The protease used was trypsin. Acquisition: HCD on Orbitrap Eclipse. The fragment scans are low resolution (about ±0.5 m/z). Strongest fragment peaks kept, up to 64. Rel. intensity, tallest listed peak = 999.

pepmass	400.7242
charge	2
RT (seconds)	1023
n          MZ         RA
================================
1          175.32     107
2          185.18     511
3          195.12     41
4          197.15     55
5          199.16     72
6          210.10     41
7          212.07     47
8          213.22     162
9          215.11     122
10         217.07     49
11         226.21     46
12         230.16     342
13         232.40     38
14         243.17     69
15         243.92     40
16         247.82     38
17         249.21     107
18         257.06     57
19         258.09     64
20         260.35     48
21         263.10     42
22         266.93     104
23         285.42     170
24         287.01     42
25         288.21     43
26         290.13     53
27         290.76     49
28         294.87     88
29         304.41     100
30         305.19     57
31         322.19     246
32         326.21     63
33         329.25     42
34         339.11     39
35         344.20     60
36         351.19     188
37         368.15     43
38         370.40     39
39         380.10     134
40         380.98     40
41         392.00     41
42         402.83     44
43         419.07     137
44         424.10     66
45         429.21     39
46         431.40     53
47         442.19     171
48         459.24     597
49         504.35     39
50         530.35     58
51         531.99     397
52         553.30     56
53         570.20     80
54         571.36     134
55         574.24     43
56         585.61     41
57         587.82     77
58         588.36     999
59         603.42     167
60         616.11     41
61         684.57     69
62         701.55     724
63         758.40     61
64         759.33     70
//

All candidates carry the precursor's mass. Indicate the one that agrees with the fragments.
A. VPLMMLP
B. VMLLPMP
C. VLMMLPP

C, VLMMLPP. Per candidate, the matched b and y ions number 2 for A, 3 for B and 5 for C.

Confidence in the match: probable
Fragment matches:
185.18 a2
213.22 y2 or b2
344.20 b3
588.36 y5
701.55 y6